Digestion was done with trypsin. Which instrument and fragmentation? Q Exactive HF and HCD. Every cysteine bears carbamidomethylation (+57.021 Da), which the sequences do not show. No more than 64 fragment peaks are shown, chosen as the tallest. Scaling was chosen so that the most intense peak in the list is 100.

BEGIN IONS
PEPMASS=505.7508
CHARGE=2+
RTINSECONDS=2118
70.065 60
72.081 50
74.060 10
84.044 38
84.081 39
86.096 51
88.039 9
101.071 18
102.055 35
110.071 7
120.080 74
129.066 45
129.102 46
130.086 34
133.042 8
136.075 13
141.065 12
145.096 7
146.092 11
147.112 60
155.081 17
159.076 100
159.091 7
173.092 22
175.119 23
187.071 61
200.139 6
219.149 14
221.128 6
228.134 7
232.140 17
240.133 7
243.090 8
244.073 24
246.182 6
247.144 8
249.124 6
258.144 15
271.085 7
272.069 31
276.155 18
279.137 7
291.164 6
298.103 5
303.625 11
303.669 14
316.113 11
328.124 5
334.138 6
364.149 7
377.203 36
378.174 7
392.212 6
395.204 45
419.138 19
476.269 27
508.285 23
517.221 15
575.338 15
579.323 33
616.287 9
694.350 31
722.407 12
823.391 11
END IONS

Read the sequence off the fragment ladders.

The uncharged mass of the precursor at m/z 505.7508 (2+) is 1009.487 Da.

Beginning at water plus a proton (19.018), read the y ions from the C-terminus:
y1 147.112: +128.094 = K
y2 276.155: +129.043 = E
y3 377.203: +101.048 = T
y4 476.269: +99.066 = V
y5 575.338: +99.069 = V
y6 722.407: +147.069 = F
Mass difference, last y ion to MH+: 288.09 = a gap that could be C(+57.02) + Q

Result: [gap 288.09]FVVTEK, incomplete where a mass is shown.

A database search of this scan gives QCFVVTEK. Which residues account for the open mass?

The gap of 288.09 is QC(+57.02), calculated 288.089.
Peptide mass: 1009.490 Da (calculated).

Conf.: near certain, 99%
Peak identities:
| m/z | ion |
|---|---|
| 72.081 | imm V |
| 74.060 | imm T |
| 84.044 | imm E-18 |
| 84.081 | imm K-17 |
| 101.071 | a1 |
| 102.055 | imm E |
| 120.080 | imm F |
| 129.102 | y1-18 |
| 130.086 | y1-17 |
| 133.042 | imm C(cam) |
| 147.112 | y1 |
| 258.144 | y2-18 |
| 271.085 | b2-18 |
| 272.069 | b2-17 |
| 276.155 | y2 |
| 377.203 | y3 |
| 419.138 | b3-17 |
| 476.269 | y4 |
| 517.221 | b4-18 |
| 575.338 | y5 |
| 616.287 | b5-18 |
| 722.407 | y6 |
Probable co-eluting peptide: DAEDAIYGR/2 at m/z 505.23, with y1 175.119, b2 187.071, y2 232.140, b3 316.113, y3 395.204, y4 508.285, y5 579.323, y6 694.350, y7 823.391